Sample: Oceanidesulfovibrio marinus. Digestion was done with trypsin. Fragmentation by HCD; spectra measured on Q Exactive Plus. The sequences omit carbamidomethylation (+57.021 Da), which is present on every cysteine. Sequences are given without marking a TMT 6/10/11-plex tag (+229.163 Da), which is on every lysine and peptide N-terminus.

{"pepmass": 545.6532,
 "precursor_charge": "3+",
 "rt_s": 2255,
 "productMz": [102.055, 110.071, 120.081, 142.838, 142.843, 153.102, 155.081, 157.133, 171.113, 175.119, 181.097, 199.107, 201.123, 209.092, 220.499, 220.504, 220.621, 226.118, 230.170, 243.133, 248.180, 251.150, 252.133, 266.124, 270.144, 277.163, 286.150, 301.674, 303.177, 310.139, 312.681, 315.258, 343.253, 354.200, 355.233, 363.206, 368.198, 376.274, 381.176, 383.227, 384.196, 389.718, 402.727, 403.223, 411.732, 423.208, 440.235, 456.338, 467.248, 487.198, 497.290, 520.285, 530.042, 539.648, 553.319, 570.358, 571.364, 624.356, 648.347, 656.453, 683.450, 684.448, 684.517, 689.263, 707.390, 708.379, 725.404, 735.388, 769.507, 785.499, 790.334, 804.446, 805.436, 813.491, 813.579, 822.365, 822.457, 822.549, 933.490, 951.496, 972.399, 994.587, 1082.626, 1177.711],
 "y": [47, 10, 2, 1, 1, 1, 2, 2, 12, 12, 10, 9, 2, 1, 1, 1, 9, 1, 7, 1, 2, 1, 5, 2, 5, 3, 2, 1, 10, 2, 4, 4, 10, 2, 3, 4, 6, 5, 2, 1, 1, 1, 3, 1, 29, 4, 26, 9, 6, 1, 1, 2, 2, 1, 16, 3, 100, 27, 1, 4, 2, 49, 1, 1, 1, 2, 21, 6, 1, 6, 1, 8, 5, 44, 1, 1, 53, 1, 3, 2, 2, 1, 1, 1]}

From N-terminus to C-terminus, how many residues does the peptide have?
The peptide has 12 residues.

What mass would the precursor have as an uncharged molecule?
1633.938 Da, where the mass equals 3 times (m/z − 1.00728).

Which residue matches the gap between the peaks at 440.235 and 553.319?
They sit 113.084 apart, and that matches leucine or isoleucine (L/I) (residue mass 113.084).

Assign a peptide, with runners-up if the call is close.
ILDIEPTAIHQR (confidence 99%)

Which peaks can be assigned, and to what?
y1: 175.119
y2: 303.177
y3: 440.235
y3^2: 220.621
y4: 553.319
y4^2: 277.163
y5: 624.356
y5^2: 312.681
y6: 725.404
y6^2: 363.206
y7: 822.457
y7^2: 411.732
y8: 951.496
b1: 343.253
b2: 456.338
b3: 571.364
b4: 684.448
b5: 813.491
b8: 1082.626
y2-NH3: 286.150
y3-NH3: 423.208
y6-H2O: 707.390
y6-NH3: 708.379
y6-H2O^2: 354.200
y7-H2O: 804.446
y7-NH3: 805.436
y7-H2O^2: 402.727
y7-NH3^2: 403.223
y8-H2O: 933.490
y8-H2O^2: 467.248
b9-H2O: 1177.711
a1: 315.258
a4: 656.453
a5: 785.499
prec-H2O^3: 539.648
int PT-CO: 171.113
int PT-H2O: 181.097
int PT: 199.107
int IE: 243.133
int IH: 251.150
int PTA-H2O: 252.133
int HQ: 266.124
int PTA: 270.144
int PTAI: 383.227
int PTAIH: 520.285
int PTAIHQ: 648.347
immonium E: 102.055
immonium H: 110.071
whole tag: 230.170